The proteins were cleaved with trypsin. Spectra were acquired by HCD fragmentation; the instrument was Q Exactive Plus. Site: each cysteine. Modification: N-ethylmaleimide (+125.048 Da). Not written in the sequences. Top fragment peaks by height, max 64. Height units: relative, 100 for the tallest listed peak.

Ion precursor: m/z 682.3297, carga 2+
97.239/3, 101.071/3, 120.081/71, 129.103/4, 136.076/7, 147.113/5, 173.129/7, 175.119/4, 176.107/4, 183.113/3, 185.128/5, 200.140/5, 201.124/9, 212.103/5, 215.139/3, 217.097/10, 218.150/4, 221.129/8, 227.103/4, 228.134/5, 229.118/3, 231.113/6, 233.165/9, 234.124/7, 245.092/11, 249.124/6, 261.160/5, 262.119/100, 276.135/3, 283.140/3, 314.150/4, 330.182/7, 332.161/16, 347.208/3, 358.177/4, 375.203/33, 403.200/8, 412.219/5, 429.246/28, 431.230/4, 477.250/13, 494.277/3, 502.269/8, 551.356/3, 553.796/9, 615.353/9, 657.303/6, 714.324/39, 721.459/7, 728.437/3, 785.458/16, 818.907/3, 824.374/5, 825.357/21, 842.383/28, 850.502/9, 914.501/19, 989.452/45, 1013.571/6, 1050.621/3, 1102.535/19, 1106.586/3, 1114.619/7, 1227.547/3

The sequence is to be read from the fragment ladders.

At charge 2+, a precursor m/z of 682.3297 gives a neutral mass of 1362.645 Da.

y ions, from the C-terminus, starting at water plus a proton (19.018):
y1 147.113: +128.095 = K
y2 218.150: +71.037 = A
y4 429.246: +211.096 = a gap that fits N + P (order open)
y5 657.303: +228.057 = C(+125.05)
y6 714.324: +57.021 = G
y7 842.383: +128.059 = Q
y8 989.452: +147.069 = F
y9 1102.535: +113.083 = L/I
Whole peptide (MH+) minus the last y ion: 261.12 = a gap that fits F + N (order open)

Stepping through the b ions from the N-terminus, beginning from a proton (1.007):
b2 262.119: +261.112 = a gap that fits F + N (order open)
b3 375.203: +113.084 = L/I

Reading, N- to C-terminus: <261.112>LFQGC<211.096>AK (unresolved stretches are given as masses). Mass does not tell L from I, so L stands for either.

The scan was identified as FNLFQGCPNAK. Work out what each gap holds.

261.112: FN, 261.111 by calculation
211.096: PN, 211.096 by calculation
Whole peptide: calculated 1362.639 Da, measured 1362.645.

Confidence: almost certain, 99%
Annotated peaks:
* 147.113 = y1
* 218.150 = y2
* 429.246 = y4
* 657.303 = y5
* 714.324 = y6
* 842.383 = y7
* 989.452 = y8
* 1102.535 = y9
* 262.119 = b2
* 375.203 = b3
* 129.103 = y1-H2O
* 200.140 = y2-H2O
* 201.124 = y2-NH3
* 412.219 = y4-NH3
* 825.357 = y7-NH3
* 245.092 = b2-NH3
* 358.177 = b3-NH3
* 234.124 = a2
* 347.208 = a3
* 212.103 = int(PN)
* 228.134 = int(NL)
* 233.165 = int(LF-CO)
* 261.160 = int(LF)
* 276.135 = int(FQ)
* 283.140 = int(PNA)
* 101.071 = immonium Q
* 120.081 = immonium F